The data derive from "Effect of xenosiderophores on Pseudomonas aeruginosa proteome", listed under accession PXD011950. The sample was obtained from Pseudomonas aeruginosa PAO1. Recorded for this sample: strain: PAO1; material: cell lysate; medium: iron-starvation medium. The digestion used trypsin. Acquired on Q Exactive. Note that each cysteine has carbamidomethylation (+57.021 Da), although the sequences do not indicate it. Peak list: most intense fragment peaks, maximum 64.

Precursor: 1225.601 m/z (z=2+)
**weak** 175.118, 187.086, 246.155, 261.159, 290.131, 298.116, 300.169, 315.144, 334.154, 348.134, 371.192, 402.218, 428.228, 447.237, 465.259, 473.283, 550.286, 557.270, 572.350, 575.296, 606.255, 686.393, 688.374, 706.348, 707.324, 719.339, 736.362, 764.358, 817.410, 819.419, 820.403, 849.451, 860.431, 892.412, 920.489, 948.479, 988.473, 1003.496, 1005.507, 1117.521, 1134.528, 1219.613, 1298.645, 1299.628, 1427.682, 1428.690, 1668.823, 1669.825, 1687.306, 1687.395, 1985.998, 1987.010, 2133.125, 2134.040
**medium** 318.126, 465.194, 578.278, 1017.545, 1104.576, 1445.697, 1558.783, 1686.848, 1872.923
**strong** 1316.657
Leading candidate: MWFLWQLEPDSPAYNVGGLAR
Probability correct: 99%
Molecular formula: C115H164N28O30S
Intensity explained: 93%
Cleavages seen: 17 of 20
Species: Pseudomonas aeruginosa
Fragment matches: y1 at 175.118, y2 at 246.155, y5 at 473.283, y6 at 572.350, y7 at 686.393, y8 at 849.451, y9 at 920.489, y10 at 1017.545, y11 at 1104.576, y12 at 1219.613, y13 at 1316.657, y14 at 1445.697, y15 at 1558.783, y16 at 1686.848, y17 at 1872.923, y18 at 1985.998, b2 at 318.126, b3 at 465.194, b4 at 578.278, b5 at 764.358, b6 at 892.412, b7 at 1005.507, y13-H2O at 1298.645, y13-NH3 at 1299.628, y14-H2O at 1427.682, y16-H2O at 1668.823, y16-NH3 at 1669.825, b7-NH3 at 988.473, b8-NH3 at 1117.521, a2 at 290.131, a4 at 550.286, a5 at 736.362, int FL at 261.159, int LW at 300.169, int WQ at 315.144, int WF at 334.154, int QLE at 371.192, int LWQ at 428.228, int WFL at 447.237, int WQLE at 557.270, int FLWQ at 575.296, y14-H2O iso1 at 1428.690, y18 iso1 at 1987.010